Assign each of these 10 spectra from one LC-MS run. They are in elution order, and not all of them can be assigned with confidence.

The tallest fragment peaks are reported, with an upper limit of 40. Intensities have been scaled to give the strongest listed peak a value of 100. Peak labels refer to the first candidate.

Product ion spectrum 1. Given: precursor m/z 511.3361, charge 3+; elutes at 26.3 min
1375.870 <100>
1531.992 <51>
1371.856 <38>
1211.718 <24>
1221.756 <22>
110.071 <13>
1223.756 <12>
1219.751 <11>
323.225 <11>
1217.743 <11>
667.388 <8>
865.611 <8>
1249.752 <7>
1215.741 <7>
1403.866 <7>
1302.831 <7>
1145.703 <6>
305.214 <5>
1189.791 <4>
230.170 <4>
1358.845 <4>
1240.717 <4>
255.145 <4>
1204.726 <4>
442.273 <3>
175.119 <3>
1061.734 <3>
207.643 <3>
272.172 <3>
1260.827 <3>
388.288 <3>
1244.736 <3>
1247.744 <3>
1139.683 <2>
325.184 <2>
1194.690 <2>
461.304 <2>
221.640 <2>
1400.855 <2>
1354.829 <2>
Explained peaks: y1 175.119 | y2-NH3 255.145 | y2 272.172 | cleaved tag 305.214 | y6 667.388 | b2 865.611 | b4 1061.734 | b5 1189.791 | b6 1260.827 | prec 1531.992
Rank 1: K(+304.21)K(+304.21)PVQAPR, strong, 85%

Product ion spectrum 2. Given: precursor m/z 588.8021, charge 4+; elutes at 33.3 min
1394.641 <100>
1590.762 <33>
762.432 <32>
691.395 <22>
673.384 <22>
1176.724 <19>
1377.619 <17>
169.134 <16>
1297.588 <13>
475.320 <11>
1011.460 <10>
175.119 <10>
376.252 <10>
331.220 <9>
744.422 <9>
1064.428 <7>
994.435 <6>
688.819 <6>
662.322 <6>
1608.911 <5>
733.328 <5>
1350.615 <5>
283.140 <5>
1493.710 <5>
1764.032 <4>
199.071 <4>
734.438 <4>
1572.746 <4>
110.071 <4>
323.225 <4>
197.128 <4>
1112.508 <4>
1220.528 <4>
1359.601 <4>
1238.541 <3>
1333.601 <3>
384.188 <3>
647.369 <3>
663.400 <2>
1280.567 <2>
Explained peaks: imm. H 110.071 | int PV-CO 169.134 | y1 175.119 | int PV 197.128 | int PGQ 283.140 | y2 331.220 | b1 376.252 | int PGQT 384.188 | b2 475.320 | y5 662.322 | a4 663.400 | b4-H2O 673.384 | y12-H2O²⁺ 688.819 | b4 691.395 | a5 734.438 | b5-H2O 744.422 | b5 762.432 | y8-NH3 994.435 | y8 1011.460 | y9 1112.508 | y11-NH3 1280.567 | y11 1297.588 | y12-NH3 1377.619 | y12 1394.641 | y13 1493.710 | y14-H2O 1572.746 | y14 1590.762
Rank 1: (+304.21)-AVN(+0.98)TAPVPGQTPHDESDRR, strong, 95%

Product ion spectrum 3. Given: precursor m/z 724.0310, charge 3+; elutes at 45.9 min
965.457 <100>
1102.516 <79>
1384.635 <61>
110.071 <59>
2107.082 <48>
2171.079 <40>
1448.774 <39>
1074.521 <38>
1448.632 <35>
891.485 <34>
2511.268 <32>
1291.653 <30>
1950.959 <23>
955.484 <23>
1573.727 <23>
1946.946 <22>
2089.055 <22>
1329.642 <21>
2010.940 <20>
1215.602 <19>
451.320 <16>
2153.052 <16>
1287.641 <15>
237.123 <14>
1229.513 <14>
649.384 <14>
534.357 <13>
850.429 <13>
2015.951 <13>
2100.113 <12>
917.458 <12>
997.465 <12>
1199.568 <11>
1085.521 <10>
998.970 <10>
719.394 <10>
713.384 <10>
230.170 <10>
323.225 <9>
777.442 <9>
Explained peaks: imm. H 110.071 | y1 451.320 | y2-CH4SO 534.357 | y3-CH4SO 649.384 | y3 713.384 | b4 719.394 | y4-CH4SO 777.442 | b5 850.429 | y5-CH4SO 891.485 | y5 955.484 | b6 965.457 | a7 1074.521 | b7 1102.516 | b8 1215.602 | b9 1329.642
Rank 1: (+304.21)-VEEGMN(+0.98)HINQDM(+15.99)K(+304.21), very strong, 99%

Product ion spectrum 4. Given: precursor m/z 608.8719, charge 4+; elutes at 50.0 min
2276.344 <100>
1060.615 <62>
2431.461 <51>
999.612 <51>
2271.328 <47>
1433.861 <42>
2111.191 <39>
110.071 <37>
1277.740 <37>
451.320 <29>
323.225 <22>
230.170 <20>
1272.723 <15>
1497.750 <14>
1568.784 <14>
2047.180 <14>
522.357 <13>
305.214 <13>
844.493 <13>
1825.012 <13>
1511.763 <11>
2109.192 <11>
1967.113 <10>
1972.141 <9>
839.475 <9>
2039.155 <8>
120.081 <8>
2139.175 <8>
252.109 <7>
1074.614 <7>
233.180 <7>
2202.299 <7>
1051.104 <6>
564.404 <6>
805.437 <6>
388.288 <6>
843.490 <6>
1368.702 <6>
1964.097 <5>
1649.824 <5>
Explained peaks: imm. F 120.081 | cleaved tag 305.214 | y1 451.320 | y2 522.357 | y5 805.437 | b3 999.612 | y8 1433.861
Rank 1: (+304.21)-FK(+304.21)DPVK(+304.21)D(-18.01)GEAK(+304.21), very weak, 20%; or (+304.21)-FK(+304.21)DPVK(+304.21)DGE(-18.01)AK(+304.21), very weak, 20%
These differ only in where the modification sits.

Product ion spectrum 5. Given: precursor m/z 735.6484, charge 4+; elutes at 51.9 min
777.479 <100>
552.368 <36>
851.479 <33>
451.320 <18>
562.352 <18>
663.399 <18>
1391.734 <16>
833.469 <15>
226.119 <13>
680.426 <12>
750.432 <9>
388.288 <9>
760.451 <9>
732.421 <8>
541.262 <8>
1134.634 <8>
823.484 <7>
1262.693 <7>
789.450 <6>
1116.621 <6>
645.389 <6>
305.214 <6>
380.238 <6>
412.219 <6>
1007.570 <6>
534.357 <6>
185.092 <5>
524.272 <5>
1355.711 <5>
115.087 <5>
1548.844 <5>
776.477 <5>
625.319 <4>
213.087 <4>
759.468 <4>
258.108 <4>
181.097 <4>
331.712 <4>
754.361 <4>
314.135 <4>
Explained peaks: int PS 185.092 | int PQ 226.119 | int QE 258.108 | cleaved tag 305.214 | y3-H2O²⁺ 331.712 | y4-H2O²⁺ 380.238 | int PSVQ 412.219 | y1 451.320 | a2 534.357 | int PSVQE 541.262 | y2 552.368 | b2 562.352 | b3-H2O 645.389 | b3 663.399 | y3 680.426 | b4-H2O 732.421 | b4 750.432 | y4-H2O 759.468 | y4-NH3 760.451 | y4 777.479 | a5 823.484 | b5-H2O 833.469 | b5 851.479 | y6 1007.570 | b8-H2O 1116.621 | b8 1134.634 | b9 1262.693 | b10 1391.734 | y11 1548.844
Rank 1: K(+304.21)ETSTPSVQEPTLTETEPQTK(+304.21), strong, 90%; or (+304.21)-KETSTPSVQEPTLTETEPQTK(+304.21), very weak, 10%
These differ only in where the modification sits.

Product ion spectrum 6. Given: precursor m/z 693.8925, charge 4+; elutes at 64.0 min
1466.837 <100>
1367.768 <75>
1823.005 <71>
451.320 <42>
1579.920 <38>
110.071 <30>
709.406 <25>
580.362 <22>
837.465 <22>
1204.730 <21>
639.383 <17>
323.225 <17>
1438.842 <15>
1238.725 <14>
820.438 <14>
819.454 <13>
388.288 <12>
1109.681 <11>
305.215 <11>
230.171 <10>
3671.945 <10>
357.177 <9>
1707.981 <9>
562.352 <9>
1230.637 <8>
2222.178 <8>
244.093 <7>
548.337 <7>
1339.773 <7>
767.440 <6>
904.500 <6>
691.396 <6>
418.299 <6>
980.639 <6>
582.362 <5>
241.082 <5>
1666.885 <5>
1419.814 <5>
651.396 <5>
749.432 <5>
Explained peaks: int QD 244.093 | cleaved tag 305.215 | int IQD 357.177 | y1 451.320 | b2 548.337 | y2-H2O 562.352 | y2 580.362 | y3-H2O 691.396 | y3 709.406 | y4-H2O 819.454 | y4-NH3 820.438 | y4 837.465 | b3 980.639 | b4 1109.681 | b5 1238.725 | a6 1339.773 | b6 1367.768 | a7 1438.842 | b7 1466.837 | b8 1579.920 | b9 1707.981 | b10 1823.005
Rank 1: K(+304.21)DK(+304.21)EEEVIQDIQEEK(+304.21), strong, 85%; or (+304.21)-KDK(+304.21)EEEVIQDIQEEK(+304.21), very weak, 10%
These differ only in where the modification sits.

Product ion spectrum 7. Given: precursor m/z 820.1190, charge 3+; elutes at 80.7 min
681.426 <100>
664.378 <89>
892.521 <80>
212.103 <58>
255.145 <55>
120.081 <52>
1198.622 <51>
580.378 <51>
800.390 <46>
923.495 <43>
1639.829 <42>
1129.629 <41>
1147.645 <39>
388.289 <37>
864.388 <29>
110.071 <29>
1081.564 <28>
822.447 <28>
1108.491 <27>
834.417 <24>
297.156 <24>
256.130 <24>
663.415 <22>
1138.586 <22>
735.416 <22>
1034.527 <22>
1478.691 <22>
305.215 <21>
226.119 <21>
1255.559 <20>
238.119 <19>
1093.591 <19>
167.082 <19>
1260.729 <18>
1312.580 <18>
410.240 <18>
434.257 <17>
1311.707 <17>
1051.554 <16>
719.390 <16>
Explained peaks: imm. H 110.071 | imm. F 120.081 | int PN 212.103 | int PQ 226.119 | int PSA-H2O 238.119 | y2 255.145 | int PSA 256.130 | int APQ 297.156 | cleaved tag 305.215 | int PQAL 410.240 | b2 580.378 | b3-H2O 663.415 | y6 664.378 | b3 681.426 | y7 735.416 | y8 822.447 | b5 892.521 | y9 923.495 | y10-NH3 1034.527 | y10 1051.554 | b8-H2O 1129.629 | b8 1147.645 | y11 1198.622 | b9 1260.729 | y12 1311.707
Rank 1: K(+304.21)FTPNPSAIFQTSAPQALHV, very strong, 98%

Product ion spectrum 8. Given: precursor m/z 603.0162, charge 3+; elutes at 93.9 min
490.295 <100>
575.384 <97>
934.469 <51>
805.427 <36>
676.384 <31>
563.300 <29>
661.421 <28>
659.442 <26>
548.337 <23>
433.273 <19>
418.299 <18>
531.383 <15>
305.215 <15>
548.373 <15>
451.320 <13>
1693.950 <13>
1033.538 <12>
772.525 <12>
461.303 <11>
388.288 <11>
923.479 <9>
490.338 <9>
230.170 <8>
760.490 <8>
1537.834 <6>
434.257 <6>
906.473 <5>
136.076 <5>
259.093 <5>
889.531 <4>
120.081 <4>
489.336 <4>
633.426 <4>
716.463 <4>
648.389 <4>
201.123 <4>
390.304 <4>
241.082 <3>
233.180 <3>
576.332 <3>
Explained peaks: cleaved tag 305.215 | b1 434.257 | b2 563.300 | a3 648.389 | y3 661.421 | b3 676.384 | b4 805.427 | a5 906.473 | b5 934.469 | b6 1033.538
Rank 1: (+304.21)-EELEEVIK(+304.21)D(-18.01)I, strong, 90%

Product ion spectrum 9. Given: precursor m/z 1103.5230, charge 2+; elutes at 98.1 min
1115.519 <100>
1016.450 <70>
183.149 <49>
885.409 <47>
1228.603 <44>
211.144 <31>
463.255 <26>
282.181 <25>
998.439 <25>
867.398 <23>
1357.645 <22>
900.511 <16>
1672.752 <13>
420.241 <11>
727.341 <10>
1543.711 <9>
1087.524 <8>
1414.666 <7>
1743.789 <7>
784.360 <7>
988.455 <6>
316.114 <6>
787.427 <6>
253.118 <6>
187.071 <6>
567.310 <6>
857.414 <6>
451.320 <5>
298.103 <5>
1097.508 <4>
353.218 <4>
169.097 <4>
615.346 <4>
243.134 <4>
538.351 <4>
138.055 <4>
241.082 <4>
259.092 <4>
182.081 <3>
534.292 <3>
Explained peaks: int AP 169.097 | y1 182.081 | int PI-CO 183.149 | int EG 187.071 | int PI 211.144 | int EE-H2O 241.082 | int IE 243.134 | y2 253.118 | int EE 259.092 | int API 282.181 | int EGE-H2O 298.103 | int EGE 316.114 | int APIA 353.218 | b1 420.241 | y4 463.255 | y5 534.292 | b2 567.310 | b3 727.341 | b4 784.360 | a5 857.414 | b5-H2O 867.398 | b5 885.409 | a6 988.455 | b6-H2O 998.439 | b6 1016.450 | a7 1087.524 | b7-H2O 1097.508 | b7 1115.519 | b8 1228.603 | b9 1357.645 | b10 1414.666 | b11 1543.711 | b12 1672.752 | b13 1743.789
Rank 1: (+304.21)-DFC(+57.02)GTMVIEGEEAPIAY, very strong, 99%

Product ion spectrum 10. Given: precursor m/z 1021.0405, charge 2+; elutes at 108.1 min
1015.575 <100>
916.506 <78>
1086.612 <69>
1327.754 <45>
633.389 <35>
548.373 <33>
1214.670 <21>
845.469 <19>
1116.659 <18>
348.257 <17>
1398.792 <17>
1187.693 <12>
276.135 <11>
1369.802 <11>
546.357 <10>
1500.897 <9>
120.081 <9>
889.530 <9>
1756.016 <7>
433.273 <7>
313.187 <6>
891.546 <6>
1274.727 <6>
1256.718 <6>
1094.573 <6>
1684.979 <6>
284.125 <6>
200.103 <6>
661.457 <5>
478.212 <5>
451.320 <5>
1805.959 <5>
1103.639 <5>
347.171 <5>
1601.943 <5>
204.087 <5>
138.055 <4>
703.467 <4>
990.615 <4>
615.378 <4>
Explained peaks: imm. F 120.081 | int AQ 200.103 | int FQ 276.135 | int PDA 284.125 | int AQL 313.187 | int AFQ 347.171 | b1 433.273 | y4-H2O 478.212 | b2 546.357 | b3-H2O 615.378 | b3 633.389 | b5 845.469 | b6 916.506 | b7 1015.575 | b8 1086.612 | b9 1214.670 | b10 1327.754 | b11 1398.792
Rank 1: (+304.21)-QLSPDAVAQLAFQMAF, very strong, 99%

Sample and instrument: The origin of the sample is Rattus norvegicus. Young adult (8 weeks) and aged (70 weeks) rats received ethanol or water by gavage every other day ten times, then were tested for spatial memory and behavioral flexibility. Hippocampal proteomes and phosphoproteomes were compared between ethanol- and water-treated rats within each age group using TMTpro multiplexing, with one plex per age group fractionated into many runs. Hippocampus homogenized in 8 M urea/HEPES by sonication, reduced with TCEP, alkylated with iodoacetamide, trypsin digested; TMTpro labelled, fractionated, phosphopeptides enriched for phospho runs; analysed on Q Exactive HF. Sample details: material: hippocampus; time: young adult (8 weeks old at start); tmt mix: ethanol gavage and water gavage rats; fraction: 12. Proteins were subjected to digestion with trypsin. The spectra were recorded on Q Exactive HF.